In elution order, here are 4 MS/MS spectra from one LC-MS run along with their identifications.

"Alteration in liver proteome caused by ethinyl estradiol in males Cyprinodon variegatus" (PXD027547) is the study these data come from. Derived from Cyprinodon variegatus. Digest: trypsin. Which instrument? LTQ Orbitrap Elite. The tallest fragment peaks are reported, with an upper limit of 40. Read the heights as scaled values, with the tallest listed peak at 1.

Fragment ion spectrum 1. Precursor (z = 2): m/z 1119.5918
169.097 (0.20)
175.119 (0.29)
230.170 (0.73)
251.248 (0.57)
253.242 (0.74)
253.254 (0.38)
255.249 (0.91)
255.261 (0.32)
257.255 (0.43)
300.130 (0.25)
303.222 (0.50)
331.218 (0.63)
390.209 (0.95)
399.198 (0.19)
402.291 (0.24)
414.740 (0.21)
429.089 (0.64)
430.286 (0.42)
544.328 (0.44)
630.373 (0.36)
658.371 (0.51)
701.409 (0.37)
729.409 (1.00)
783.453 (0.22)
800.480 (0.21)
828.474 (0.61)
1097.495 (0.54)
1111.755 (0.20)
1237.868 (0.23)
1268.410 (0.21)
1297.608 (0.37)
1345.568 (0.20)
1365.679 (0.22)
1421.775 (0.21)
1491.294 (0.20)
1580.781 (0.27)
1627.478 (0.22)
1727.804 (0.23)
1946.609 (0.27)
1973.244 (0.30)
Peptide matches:
* (+229.16)-TVNNAVITVPAYFNDSQR - 0.99
Peak identities: int(PA) (169.097), y1+ (175.119), cleaved tag (230.170), int(NNA) (300.130), a1+ (303.222), b1+ (331.218), y3+ (390.209), int(VNNA) (399.198), a2+ (402.291), b2+ (430.286), b3+ (544.328), a4+ (630.373), b4+ (658.371), a5+ (701.409), b5+ (729.409), a6+ (800.480), b6+ (828.474), y9+ (1097.495), y11+ (1297.608)

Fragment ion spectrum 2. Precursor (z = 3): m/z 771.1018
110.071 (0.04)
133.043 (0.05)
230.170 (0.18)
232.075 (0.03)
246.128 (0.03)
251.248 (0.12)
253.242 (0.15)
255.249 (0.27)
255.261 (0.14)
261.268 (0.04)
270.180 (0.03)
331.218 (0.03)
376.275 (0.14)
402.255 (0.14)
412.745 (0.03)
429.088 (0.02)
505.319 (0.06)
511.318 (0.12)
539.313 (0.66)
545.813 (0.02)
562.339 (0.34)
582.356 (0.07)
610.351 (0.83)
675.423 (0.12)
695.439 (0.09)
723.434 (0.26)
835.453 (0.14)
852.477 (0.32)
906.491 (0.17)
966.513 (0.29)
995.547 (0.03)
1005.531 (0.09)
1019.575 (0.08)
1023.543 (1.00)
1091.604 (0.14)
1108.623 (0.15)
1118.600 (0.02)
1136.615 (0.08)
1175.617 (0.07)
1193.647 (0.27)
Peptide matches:
* (+229.16)-TAHALENGLGVIAC(+57.02)IGEK(+229.16) - 0.99
Peak identities: H immonium (110.071), C(cam) immonium (133.043), cleaved tag (230.170), int(AC(+57.02)) (232.075), int(LGV) (270.180), b1+ (331.218), y1+ (376.275), b2+ (402.255), y2+ (505.319), a3+ (511.318), b3+ (539.313), y3+ (562.339), a4+ (582.356), b4+ (610.351), y4+ (675.423), a5+ (695.439), b5+ (723.434), y5+ (835.453), b6+ (852.477), y6+ (906.491), b7+ (966.513), a8+ (995.547), b8-H2O+ (1005.531), y7+ (1019.575), b8+ (1023.543), a9+ (1108.623), b9+ (1136.615), b10+ (1193.647)

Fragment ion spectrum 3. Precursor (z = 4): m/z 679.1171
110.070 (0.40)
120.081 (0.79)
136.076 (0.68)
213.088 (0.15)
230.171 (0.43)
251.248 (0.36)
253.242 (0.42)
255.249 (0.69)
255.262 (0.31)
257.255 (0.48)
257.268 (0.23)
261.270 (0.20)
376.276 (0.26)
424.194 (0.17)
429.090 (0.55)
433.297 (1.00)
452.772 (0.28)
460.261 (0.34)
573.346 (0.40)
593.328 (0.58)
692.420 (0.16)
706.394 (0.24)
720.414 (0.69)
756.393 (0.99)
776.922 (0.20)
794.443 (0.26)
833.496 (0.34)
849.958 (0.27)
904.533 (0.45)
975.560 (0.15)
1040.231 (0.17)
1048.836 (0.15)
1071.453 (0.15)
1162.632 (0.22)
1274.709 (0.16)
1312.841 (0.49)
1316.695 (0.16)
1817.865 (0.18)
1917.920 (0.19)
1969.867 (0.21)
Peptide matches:
* (+229.16)-TELFIAAEGIHTGQFIYC(+57.02)GK(+229.16) - 0.99
Peak identities: H immonium (110.070), F immonium (120.081), Y immonium (136.076), cleaved tag (230.171), y1+ (376.276), int(HTGQ) (424.194), y2+ (433.297), b2+ (460.261), b3+ (573.346), y3+ (593.328), a4+ (692.420), b11++ (706.394), b4+ (720.414), y4+ (756.393), b5+ (833.496), b6+ (904.533), b10+ (1274.709)

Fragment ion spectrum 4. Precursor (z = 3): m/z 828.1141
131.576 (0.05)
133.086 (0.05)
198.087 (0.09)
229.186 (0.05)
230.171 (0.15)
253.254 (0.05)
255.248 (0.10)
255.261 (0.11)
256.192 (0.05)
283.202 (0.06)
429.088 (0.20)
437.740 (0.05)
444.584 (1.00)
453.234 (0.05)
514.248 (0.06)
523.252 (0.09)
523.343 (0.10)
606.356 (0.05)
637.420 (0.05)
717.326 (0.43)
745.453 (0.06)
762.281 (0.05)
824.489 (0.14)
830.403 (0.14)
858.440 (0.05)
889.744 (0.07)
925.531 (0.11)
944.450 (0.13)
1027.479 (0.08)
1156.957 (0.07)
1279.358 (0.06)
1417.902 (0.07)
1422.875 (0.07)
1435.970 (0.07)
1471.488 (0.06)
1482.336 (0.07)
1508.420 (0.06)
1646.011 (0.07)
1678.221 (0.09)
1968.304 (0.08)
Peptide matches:
* (+229.16)-GAEDDINTVAAGTLTGMLFK(+229.16) - 0.90
Peak identities: cleaved tag (230.171), y2+ (523.343), b5+ (717.326), y5+ (824.489), b6+ (830.403), y6+ (925.531), b7+ (944.450), b8-H2O+ (1027.479)